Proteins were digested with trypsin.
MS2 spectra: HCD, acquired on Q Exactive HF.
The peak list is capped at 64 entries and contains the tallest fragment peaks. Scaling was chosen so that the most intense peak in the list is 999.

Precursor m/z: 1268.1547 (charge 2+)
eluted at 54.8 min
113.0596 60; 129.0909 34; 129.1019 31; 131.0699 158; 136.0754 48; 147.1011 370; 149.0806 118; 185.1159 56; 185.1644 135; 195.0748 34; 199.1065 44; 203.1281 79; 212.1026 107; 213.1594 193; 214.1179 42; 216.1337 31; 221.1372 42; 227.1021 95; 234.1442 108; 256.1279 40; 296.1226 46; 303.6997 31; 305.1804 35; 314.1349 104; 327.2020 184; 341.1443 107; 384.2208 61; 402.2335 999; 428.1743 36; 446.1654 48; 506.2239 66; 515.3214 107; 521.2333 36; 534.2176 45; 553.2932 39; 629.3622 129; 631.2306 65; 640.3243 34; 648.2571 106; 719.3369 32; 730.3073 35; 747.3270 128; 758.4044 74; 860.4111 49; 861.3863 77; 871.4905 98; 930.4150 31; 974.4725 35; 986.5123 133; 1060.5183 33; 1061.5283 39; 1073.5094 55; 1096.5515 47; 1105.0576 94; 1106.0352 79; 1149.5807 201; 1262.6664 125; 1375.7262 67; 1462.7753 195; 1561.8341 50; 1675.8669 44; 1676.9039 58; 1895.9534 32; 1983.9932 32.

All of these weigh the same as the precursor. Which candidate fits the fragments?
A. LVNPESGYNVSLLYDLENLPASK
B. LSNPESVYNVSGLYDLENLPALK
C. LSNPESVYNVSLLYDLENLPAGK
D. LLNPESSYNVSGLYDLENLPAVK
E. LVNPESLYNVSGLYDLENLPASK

Best fit: A
b and y ions with a match: 23 for A, 0 for B, 0 for C, 0 for D and 16 for E.

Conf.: 0.99
Fragment ions: y2 234.14; y3 305.18; y4 402.23; y5 515.32; y6 629.36; y7 758.40; y8 871.49; y9 986.51; y10 1149.58; y11 1262.67; y12 1375.73; y13 1462.78; y14 1561.83; y15 1675.87; y17 1895.95; y20^2 1105.06; b2 213.16; b3 327.20; b5 553.29; b6 640.32; b8 860.41; b9 974.47; b10 1073.51; y1-18 129.10; y2-18 216.13; y4-18 384.22; y20-17^2 1096.55; a2 185.16; int PE-28 199.11; int NP 212.10; int VN 214.12; int PE 227.10; int PAS 256.13; int PES-18 296.12; int PES 314.13; int NPE 341.14; int NPES 428.17; int PESGY 534.22; int PESGYN 648.26; immonium Y 136.08